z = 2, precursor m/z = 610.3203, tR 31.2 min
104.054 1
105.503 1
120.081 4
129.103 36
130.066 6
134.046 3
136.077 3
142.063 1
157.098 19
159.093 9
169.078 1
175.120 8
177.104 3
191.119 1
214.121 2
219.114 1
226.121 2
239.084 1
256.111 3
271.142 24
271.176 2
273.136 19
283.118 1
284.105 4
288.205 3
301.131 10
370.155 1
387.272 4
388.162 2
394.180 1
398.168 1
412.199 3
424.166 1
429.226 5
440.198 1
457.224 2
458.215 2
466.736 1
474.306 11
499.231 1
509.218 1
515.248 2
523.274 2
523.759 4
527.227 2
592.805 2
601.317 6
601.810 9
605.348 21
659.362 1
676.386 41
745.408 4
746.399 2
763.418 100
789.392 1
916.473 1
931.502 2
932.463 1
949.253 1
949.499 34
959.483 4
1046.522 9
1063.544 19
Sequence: GVNWSAMSVIR
Confidence: very high
Modifications: none | Elemental formula: C53H86N16O15S | Calculated monoisotopic mass: 1218.6179 Da | Precursor error: +6.7 ppm | Matched intensity: 87% | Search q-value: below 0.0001 | Protein match: Uncharacterized protein (C3Y92_06070, A0A4P6HLM1) | Order not fixed by the main ion series: G1-V2
Marked peaks:
- y1, 175.12
- y2, 288.21
- y3, 387.27
- y4, 474.31
- y5, 605.35
- y6, 676.39
- y7, 763.42
- y8, 949.50
- y9, 1063.54
- b2, 157.10
- b3, 271.14
- b4, 457.22
- y2-NH3, 271.18
- y6-NH3, 659.36
- y7-H2O, 745.41
- y8-NH3++, 466.74
- y9-NH3, 1046.52
- y9-H2O++, 523.27
- y9-NH3++, 523.76
- b4-NH3, 440.20
- b5-NH3, 527.23
- a2, 129.10
- a4, 429.23
- parent-H2O++, 601.32
- parent-NH3++, 601.81
- int. VN, 214.12
- int. NW-CO, 273.14
- int. NW, 301.13
- int. NWS-H2O, 370.16
- int. NWS, 388.16
- imm M, 104.05
- imm W, 159.09

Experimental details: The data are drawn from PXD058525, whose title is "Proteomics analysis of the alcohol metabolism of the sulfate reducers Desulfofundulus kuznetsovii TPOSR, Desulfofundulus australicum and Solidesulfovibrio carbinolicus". Sample conditions: material: cells; genotype: wild type; treatment: electron donor: ethanol; dose: 20 mM; medium: sulfate basal medium with cobalt and vitamin B12; time: mid-exponential phase. Digest: trypsin. Fragment spectra were generated by HCD and measured on Orbitrap Exploris 480.